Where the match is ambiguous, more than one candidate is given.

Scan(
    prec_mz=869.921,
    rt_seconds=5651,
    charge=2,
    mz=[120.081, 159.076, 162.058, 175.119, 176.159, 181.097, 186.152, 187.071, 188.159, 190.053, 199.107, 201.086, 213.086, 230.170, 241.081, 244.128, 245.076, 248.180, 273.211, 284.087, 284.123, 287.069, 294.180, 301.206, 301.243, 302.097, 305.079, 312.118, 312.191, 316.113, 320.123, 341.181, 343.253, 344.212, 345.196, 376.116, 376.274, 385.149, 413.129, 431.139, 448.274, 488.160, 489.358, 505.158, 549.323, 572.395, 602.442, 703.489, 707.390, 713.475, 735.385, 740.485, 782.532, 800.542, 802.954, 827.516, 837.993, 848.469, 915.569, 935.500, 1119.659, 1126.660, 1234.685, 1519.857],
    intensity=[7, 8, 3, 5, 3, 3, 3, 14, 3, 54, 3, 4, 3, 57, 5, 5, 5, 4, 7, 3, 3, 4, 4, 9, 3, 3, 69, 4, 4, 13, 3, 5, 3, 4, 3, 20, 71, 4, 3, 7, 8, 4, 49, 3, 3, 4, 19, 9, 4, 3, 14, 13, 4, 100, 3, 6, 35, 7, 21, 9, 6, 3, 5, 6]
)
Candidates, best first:
#1 (+42.01)-M(+15.99)DAEDGFDPTLLK(+229.16): confident
Elemental formula: C73[13C]4H120N15[15N]O27S; Monoisotopic mass: 1737.8334 Da; Intensity explained: 76%; Bonds covered: 11 of 12; Organism: Drosophila melanogaster; Measured neutral mass: 1737.827 Da; Residues the ladder does not order: G6-F7
Fragment ions: 120.081: imm F | 159.076: int(DA-CO) | 162.058: a1 | 181.097: int(PT-H2O) | 187.071: int(DA) | 190.053: b1 | 199.107: int(PT) | 201.086: int(AE) | 213.086: int(DP) | 230.170: cleaved tag | 241.081: b2-CH4SO | 245.076: int(ED) | 284.087: int(EDG-H2O) | 287.069: b2-H2O | 294.180: int(PTL-H2O) | 302.097: int(EDG) | 305.079: b2 | 312.118: b3-CH4SO | 312.191: int(PTL) | 316.113: int(DAE) | 320.123: int(DGF) | 376.116: b3 | 376.274: y1 | 431.139: int(DAED) | 489.358: y2 | 505.158: b4 | 602.442: y3 | 703.489: y4 | 782.532: y5-H2O | 800.542: y5 | 915.569: y6 | 1119.659: y8 | 1234.685: y9

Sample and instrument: Organism: Drosophila melanogaster. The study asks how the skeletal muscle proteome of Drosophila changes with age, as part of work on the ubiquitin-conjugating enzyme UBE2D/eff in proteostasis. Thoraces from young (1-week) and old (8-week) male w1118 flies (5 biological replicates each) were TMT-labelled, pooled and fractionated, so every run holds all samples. Sample details: run type: fraction series; strain: w1118; material: thorax (skeletal muscle), male; mixed conditions: age 1 week and 8 weeks; fraction: 2. The digesting enzyme was trypsin. The measurements used Orbitrap Fusion as the mass spectrometer and HCD for fragmentation.